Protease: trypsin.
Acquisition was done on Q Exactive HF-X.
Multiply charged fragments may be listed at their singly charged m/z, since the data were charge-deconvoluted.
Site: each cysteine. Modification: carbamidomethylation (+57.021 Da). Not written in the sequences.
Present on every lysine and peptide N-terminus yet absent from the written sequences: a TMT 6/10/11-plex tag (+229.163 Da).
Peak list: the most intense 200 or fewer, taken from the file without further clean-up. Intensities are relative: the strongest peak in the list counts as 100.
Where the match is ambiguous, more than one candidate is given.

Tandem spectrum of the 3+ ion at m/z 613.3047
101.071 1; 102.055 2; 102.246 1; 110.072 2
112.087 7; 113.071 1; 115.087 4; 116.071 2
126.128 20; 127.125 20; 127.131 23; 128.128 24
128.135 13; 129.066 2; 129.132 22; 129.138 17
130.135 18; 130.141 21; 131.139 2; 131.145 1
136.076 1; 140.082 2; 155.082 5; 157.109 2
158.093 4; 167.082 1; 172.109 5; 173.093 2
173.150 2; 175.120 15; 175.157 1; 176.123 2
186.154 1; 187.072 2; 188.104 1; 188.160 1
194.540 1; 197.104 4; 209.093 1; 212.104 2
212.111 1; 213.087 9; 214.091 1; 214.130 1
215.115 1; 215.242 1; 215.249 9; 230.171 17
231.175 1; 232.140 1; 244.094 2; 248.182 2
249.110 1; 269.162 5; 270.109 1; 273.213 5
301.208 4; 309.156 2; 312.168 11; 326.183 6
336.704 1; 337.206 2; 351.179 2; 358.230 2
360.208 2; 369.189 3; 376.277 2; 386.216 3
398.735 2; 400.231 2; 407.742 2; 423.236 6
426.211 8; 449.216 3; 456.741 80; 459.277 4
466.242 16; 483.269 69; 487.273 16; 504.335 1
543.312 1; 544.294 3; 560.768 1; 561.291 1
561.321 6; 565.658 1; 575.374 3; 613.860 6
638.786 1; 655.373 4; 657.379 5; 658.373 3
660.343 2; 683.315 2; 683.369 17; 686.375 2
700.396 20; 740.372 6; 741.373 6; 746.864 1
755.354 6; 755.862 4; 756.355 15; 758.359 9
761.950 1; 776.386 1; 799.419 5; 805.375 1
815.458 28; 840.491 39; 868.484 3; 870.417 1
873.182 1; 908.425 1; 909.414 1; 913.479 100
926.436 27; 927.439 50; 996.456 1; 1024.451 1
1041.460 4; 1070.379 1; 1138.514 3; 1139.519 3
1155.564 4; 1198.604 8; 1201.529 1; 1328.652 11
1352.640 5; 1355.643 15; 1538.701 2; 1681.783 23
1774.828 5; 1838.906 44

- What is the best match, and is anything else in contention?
  AGEGRPN[Deamidated]GEGAEPGPGR (confident)

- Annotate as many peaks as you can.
  175.120 y1, 232.140 y2, 386.216 y4, 483.269 y5, 740.372 y8, 926.436 y10, 1041.460 y11, 1138.514 y12, 301.208 b1, 358.230 b2, 487.273 b3, 544.294 b4, 700.396 b5, 456.741 b7(2+), 1155.564 b10, 1355.643 b12, 157.109 y1-H2O, 158.093 y1-NH3, 214.130 y2-H2O, 215.115 y2-NH3, 312.168 y3-NH3, 369.189 y4-NH3, 466.242 y5-NH3, 908.425 y10-H2O, 909.414 y10-NH3, 683.369 b5-NH3, 273.213 a1, 459.277 a3, 101.071 int(GA-CO), 129.066 int(GA), 155.082 int(PG), 187.072 int(GE), 212.104 int(GPG), 213.087 int(PN[Deamidated]), 244.094 int(GEG), 270.109 int(PN[Deamidated]G), 309.156 int(PGPG), 426.211 int(GRPN[Deamidated]), 102.055 imm(E), 112.087 imm(R-NH3), 230.171 cleaved tag, 126.128 reporter, 127.125 reporter, 127.131 reporter, 128.128 reporter, 128.135 reporter, 129.132 reporter, 129.138 reporter, 130.135 reporter, 130.141 reporter, 131.139 reporter, 131.145 reporter, 176.123 y1 13C, 214.091 int(PN[Deamidated]) 13C, 231.175 cleaved tag 13C, 1139.519 y12 13C

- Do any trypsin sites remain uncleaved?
  There are none.